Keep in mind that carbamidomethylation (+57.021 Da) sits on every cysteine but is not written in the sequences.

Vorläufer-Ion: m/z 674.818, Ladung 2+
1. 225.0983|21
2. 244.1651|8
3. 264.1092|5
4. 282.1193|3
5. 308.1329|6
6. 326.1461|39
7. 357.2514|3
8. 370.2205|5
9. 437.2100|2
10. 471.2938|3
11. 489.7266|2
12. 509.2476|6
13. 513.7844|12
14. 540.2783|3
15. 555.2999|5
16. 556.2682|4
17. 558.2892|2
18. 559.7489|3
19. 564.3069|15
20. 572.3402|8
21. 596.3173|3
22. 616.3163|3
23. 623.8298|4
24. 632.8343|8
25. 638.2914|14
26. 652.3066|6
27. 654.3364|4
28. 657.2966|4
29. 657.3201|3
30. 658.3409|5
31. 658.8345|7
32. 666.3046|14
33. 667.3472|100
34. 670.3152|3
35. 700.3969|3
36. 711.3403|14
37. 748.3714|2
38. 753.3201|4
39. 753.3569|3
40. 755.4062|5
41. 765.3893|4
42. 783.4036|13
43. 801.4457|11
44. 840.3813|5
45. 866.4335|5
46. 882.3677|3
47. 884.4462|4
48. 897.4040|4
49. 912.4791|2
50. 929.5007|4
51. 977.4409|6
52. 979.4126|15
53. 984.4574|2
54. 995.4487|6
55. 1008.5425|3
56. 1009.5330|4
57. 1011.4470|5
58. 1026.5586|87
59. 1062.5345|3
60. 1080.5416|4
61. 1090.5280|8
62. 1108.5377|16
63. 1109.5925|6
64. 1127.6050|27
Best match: NVRPEDEGNYR (very strong)
Share of listed intensity explained: 15%
Neutral mass: 1347.621 Da
Stretches of unproven order: N1-R3, Y10-R11
Fragment matches: y8 = 979.4126 | y5 = 638.2914 | b6 = 711.3403 | precursor-NH3^2+ = 666.3046 | y4 = 509.2476 | b3 = 370.2205 | b7 = 840.3813 | b9 = 1011.4470 | y6 = 753.3201 | b8 = 897.4040 | y9-NH3^2+ = 559.7489 | b5 = 596.3173 | y7 = 882.3677

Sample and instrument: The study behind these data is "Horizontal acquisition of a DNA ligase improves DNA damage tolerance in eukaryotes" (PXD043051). Sample source (organism): Adineta vaga. Proteolytic enzyme: trypsin. The spectra were recorded on timsTOF Pro.